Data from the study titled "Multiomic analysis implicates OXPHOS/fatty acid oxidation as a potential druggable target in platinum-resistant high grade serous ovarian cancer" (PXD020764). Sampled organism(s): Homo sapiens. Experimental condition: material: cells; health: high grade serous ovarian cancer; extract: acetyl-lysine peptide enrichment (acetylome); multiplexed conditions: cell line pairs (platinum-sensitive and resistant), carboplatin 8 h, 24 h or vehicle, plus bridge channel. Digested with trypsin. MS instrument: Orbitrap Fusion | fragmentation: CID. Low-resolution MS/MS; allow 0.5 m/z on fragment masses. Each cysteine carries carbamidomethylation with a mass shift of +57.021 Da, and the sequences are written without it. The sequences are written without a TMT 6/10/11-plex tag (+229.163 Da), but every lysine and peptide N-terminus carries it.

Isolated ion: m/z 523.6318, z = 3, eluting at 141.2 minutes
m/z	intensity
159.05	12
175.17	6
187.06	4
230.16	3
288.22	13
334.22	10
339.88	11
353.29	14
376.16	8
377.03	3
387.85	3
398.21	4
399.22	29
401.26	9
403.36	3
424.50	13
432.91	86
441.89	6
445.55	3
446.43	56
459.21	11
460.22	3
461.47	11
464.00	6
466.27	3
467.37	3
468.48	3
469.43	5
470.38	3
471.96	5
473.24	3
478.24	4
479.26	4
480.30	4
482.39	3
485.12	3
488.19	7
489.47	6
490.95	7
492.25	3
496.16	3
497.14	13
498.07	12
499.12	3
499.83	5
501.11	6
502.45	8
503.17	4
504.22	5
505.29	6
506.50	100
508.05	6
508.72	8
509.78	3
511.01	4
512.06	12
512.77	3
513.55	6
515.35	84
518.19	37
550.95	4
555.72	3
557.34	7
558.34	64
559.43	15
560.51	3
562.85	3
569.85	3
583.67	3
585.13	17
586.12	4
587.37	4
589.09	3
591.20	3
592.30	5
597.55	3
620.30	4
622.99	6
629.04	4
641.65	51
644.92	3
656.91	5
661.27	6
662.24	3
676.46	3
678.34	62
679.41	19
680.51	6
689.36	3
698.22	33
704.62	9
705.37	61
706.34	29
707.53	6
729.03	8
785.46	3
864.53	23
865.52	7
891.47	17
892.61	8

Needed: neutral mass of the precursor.
Computed: 1567.874 Da. Method: (m/z − 1.00728) × 3.

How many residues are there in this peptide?
Residues: 11.

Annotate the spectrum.
ion	m/z
y1	175.17
y2	288.22
y3	401.26
y4	515.35
y5	678.34
y5^2	339.88
y6	864.53
y6^2	432.91
y7^2	506.50
b3	459.21
b4	558.34
b5	705.37
b5^2	353.29
b6	891.47
b6^2	446.43
b8^2	585.13
b10^2	698.22
b9^2 or y10^2	641.65
immonium W	159.05
b3 13C	460.22
b4 13C	559.43
y5 13C	679.41
b5 13C	706.34
y6 13C	865.52
b6 13C	892.61

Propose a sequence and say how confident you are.
GTAVFWYNLLR [confident]